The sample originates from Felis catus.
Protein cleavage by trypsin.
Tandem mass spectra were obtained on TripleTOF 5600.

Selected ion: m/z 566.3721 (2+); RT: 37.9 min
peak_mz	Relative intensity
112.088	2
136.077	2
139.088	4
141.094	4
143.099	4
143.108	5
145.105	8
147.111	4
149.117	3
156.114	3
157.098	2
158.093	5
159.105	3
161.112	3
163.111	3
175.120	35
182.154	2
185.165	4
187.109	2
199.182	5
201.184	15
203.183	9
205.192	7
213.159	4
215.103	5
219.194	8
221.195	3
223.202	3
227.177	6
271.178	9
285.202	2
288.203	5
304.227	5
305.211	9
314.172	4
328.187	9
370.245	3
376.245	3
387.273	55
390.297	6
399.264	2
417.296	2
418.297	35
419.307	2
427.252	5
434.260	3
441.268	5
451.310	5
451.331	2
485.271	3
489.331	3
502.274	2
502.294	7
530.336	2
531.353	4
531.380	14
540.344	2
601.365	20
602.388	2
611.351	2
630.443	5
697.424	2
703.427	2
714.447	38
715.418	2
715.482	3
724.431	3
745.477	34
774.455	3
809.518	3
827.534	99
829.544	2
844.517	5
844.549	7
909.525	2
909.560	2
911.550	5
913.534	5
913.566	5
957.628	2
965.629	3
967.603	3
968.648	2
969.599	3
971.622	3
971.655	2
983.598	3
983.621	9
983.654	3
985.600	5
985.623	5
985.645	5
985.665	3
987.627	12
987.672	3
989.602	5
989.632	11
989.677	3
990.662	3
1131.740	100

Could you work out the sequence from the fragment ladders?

The uncharged mass of the precursor at m/z 566.3721 (2+) is 1130.730 Da.

y series, read from the C-terminus, beginning at water plus a proton (19.018):
y1 175.120: +156.102 = R
y2 288.203: +113.083 = L/I
y3 387.273: +99.070 = V
y4 502.294: +115.021 = D
y5 601.365: +99.071 = V
y6 714.447: +113.082 = L/I
Between the last y ion and the whole peptide (MH+): 417.29 = L/I with the terminal +304.21

b ions read from the N-terminal end; the starting point is a proton (1.007):
b1 418.297: +417.290 = L/I with the terminal +304.21
b2 531.380: +113.083 = L/I
b3 630.443: +99.063 = V
b4 745.477: +115.034 = D
b5 844.549: +99.072 = V
b6 957.628: +113.079 = L/I
MH+ minus water minus the last b ion: 156.10 = R

Peptide: (itraq8)-LIVDVIR | calculated mass: 1130.733 Da. These steps cannot tell L from I.

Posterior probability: 0.99
Ions assigned:
175.120	y1 +R
288.203	y2 +I
387.273	y3 +V
502.294	y4 +D
601.365	y5 +V
714.447	y6 +I
418.297	b1 +(itraq8)-L
531.380	b2 +I
630.443	b3 +V
745.477	b4 +D
844.549	b5 +V
957.628	b6 +I
158.093	y1-17
271.178	y2-17
370.245	y3-17
485.271	y4-17
697.424	y6-17
390.297	a1
1131.740	prec
314.172	int VDV
328.187	int IVD
427.252	int IVDV
112.088	imm. R-17
305.211	whole tag